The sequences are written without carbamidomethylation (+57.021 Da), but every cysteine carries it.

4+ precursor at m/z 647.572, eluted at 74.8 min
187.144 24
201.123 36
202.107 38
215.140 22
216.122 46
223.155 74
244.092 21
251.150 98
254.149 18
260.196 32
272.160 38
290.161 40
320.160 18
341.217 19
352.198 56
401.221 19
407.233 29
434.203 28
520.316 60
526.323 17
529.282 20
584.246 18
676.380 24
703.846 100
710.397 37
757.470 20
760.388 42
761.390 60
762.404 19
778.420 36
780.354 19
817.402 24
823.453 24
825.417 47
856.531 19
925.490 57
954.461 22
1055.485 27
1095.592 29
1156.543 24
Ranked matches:
  HITPLGGFPHYGEINEDW[Trp->Kynurenin]LM[Oxidation]LK - 90%
PTMs: oxidation to kynurenine on W18 and oxidation on M20
Chemical formula: C119H175N29O34S
Calculated mass: 2586.2577 Da
Matched intensity: 59%
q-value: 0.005
Source protein: Ribosomal protein L3 (Esi_0110_0046, D7FHR5)
Residues: 337-358
Observed mass: 2586.259 Da
Peak assignments:
260.20  y2
407.23  y3
520.32  y4
710.40  y5
825.42  y6
954.46  y7
251.15  b2
352.20  b3
676.38  b7
823.45  b8
529.28  b10²⁺
703.85  b13²⁺
760.39  b14²⁺
817.40  b15²⁺
216.12  b4-H2O²⁺
223.16  a2
187.14  IT-CO internal
215.14  IT internal
244.09  NE internal
584.25  PHYGE internal

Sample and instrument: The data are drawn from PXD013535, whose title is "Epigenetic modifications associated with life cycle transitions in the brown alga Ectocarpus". This one is from Ectocarpus siliculosus. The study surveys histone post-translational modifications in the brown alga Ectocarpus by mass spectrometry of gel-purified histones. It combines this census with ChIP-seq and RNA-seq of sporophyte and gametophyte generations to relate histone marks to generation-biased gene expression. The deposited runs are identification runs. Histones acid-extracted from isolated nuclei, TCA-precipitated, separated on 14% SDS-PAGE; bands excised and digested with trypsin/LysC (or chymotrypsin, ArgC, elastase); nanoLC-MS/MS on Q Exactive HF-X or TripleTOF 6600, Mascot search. Recorded for this sample: strain: Ec32; material: histones from isolated nuclei; extract: acid-extracted histones, SDS-PAGE gel band, protease digest. Peptides were produced with trypsin as the protease. Fragmentation by HCD; spectra measured on Q Exactive HF-X.